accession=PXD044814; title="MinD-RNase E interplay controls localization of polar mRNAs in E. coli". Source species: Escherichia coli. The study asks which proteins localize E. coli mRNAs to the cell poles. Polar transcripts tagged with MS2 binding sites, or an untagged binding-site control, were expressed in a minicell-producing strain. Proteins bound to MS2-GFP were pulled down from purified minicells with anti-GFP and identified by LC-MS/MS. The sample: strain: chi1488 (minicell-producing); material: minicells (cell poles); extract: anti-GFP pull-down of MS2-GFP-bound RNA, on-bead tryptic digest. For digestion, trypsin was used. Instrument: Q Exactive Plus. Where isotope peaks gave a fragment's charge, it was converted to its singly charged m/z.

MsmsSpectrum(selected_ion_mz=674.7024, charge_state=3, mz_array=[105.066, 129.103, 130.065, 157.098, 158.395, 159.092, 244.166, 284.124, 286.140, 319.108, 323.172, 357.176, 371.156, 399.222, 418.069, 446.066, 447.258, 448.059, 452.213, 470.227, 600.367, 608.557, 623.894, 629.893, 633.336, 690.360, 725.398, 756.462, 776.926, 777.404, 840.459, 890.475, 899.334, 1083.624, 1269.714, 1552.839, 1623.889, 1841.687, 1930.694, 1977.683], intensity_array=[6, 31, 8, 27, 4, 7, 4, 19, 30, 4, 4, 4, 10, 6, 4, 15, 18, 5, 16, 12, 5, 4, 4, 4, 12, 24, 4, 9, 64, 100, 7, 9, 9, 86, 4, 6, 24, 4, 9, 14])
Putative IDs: {"GVELAPGESVPMVGVVEKPK": "90%"}
Molecular formula: C90H152N22O28S
Monoisotopic mass: 2021.0867 Da
Precursor mass error: -0.7 ppm
Cleavages seen: 9 of 19
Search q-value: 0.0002
Source protein: UTP--glucose-1-phosphate uridylyltransferase (galU, P0AEP5)
Observed mass: 2021.085 Da
Order taken from the database: G1-V2, P6-E8, S9-V10, P11-V13, G14-V15, V16-K18, P19-K20
Identified fragments:
a2: 129.103
b2: 157.098
y2: 244.166
internal PGE: 284.124
b3: 286.140
internal PGES: 371.156
b4: 399.222
internal PGESV: 470.227
y5: 600.367
y7: 756.462
y15++: 776.926
y10: 1083.624
y12: 1269.714
y15: 1552.839
y16: 1623.889